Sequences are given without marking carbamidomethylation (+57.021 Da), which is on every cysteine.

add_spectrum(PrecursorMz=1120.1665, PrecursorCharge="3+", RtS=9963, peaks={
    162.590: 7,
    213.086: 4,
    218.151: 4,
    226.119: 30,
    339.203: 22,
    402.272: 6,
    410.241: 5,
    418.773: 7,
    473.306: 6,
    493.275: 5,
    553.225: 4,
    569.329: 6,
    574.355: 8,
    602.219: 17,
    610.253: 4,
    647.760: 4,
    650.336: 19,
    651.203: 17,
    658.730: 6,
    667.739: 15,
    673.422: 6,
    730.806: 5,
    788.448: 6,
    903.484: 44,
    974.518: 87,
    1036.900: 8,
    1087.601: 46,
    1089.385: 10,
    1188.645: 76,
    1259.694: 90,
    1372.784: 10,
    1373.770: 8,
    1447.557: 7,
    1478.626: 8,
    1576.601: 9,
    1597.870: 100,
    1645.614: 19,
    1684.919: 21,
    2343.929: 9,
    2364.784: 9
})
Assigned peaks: y2 (218.151), y4 (402.272), y5 (473.306), y6 (574.355), y7 (673.422), y8 (788.448), y9 (903.484), y10 (974.518), y11 (1087.601), y12 (1188.645), y13 (1259.694), y14 (1372.784), y16 (1597.870), y17 (1684.919), b11++ (651.203), b10-H3PO4 (1089.385), b11-H3PO4++ (602.219), b12-H3PO4++ (667.739), b13-H3PO4 (1447.557), b14-H3PO4 (1576.601), internal PQ (226.119), internal PQL (339.203), internal PQLA (410.241)
Best match: HSHM[Oxidation]S[Phospho]SSGS[Phospho]INMLESPQLATLADDVTAALAK, probability 0.10; else HS[Phospho]HM[Oxidation]SSSGS[Phospho]INMLESPQLATLADDVTAALAK, probability 0.10; else HSHM[Oxidation]S[Phospho]S[Phospho]SGSINMLESPQLATLADDVTAALAK, probability 0.10; else HS[Phospho]HM[Oxidation]S[Phospho]SSGSINMLESPQLATLADDVTAALAK, probability 0.10
The site of the modification is ambiguous.

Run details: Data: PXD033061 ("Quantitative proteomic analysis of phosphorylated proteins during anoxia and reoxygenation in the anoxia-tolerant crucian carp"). Sample: Carassius carassius. Conditions of this sample: material: brain; extract: phosphopeptides (TiO2 enrichment). The digest was prepared with trypsin. Instrument used: Q Exactive.